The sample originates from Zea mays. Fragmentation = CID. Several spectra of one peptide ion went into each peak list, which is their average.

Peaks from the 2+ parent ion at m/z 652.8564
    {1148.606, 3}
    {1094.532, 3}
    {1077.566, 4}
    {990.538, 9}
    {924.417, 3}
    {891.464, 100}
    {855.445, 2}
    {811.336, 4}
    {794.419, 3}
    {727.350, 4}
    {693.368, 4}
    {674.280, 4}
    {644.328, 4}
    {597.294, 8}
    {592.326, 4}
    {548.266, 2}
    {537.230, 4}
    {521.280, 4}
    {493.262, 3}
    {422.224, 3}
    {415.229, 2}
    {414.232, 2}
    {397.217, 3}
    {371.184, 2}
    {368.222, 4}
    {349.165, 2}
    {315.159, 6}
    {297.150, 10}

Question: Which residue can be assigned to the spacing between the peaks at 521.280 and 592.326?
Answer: Subtraction gives 71.046, which matches the residue mass of alanine (A) (71.037).

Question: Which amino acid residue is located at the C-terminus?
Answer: K = lysine.

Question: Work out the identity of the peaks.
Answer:
422.224 → y4
521.280 → y5 +V
592.326 → y6 +A
693.368 → y7 +T
794.419 → y8 +T
891.464 → y9 +P
990.538 → y10 +V
1077.566 → y11 +S
1148.606 → y12 +A
315.159 → b4
414.232 → b5 +V
297.150 → b4-H2O
644.328 → precursor-NH3^2
371.184 → internal PTTA

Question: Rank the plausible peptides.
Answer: GVASVPTTAVSSTK
How sure: 99%

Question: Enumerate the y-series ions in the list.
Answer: y4, y5, y6, y7, y8, y9, y10, y11 and y12.